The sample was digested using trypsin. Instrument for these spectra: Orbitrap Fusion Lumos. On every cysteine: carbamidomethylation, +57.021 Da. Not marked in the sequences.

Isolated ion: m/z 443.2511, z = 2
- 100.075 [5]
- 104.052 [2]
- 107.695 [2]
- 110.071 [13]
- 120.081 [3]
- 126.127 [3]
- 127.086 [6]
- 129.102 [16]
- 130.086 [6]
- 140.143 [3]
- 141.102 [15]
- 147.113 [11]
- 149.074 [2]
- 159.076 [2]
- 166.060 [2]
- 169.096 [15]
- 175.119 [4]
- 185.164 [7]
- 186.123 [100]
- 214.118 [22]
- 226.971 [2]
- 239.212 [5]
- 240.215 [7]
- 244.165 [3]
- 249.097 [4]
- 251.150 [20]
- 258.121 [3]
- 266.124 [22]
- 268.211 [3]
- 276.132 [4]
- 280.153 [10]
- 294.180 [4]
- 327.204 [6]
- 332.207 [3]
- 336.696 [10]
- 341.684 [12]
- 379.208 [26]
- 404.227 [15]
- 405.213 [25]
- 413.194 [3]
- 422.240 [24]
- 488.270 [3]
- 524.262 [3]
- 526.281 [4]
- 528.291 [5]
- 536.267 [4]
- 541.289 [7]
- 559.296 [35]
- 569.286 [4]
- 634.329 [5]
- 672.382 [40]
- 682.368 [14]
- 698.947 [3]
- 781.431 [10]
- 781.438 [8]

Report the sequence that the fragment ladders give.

The uncharged mass of the precursor at m/z 443.2511 (2+) is 884.488 Da.

Beginning at water plus a proton (19.018), read the y ions from the C-terminus:
y1 147.113: +128.095 = K
y2 294.180: +147.067 = F
y3 422.240: +128.060 = Q
y4 559.296: +137.056 = H
y5 672.382: +113.086 = L/I
Gap between the last y ion and the whole peptide (MH+): 213.11 = maybe G + R, or N + V; order not shown

b ladder, starting at 1.007 for a proton, read from the N-terminus:
b2 214.118: +213.111 = maybe G + R, or N + V; order not shown
b3 327.204: +113.086 = L/I

Reading, N- to C-terminus: [213.111 Da]LHQFK (unresolved stretches are given as masses). Any L could be I.

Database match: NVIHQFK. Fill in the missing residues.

The gap of 213.111 is NV, calculated 213.111.
Its calculated mass is 884.487 Da, and the precursor gives 884.488.

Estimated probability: 98%
Peaks accounted for: 147.113: y1+ | 294.180: y2+ | 422.240: y3+ | 559.296: y4+ | 280.153: y4++ | 672.382: y5+ | 336.696: y5++ | 214.118: b2+ | 327.204: b3+ | 129.102: y1-H2O+ | 130.086: y1-NH3+ | 404.227: y3-H2O+ | 405.213: y3-NH3+ | 541.289: y4-H2O+ | 186.123: a2+ | 251.150: internal IH | 266.124: internal HQ | 276.132: internal QF | 379.208: internal IHQ | 413.194: internal HQF | 526.281: internal IHQF | 110.071: immonium H | 120.081: immonium F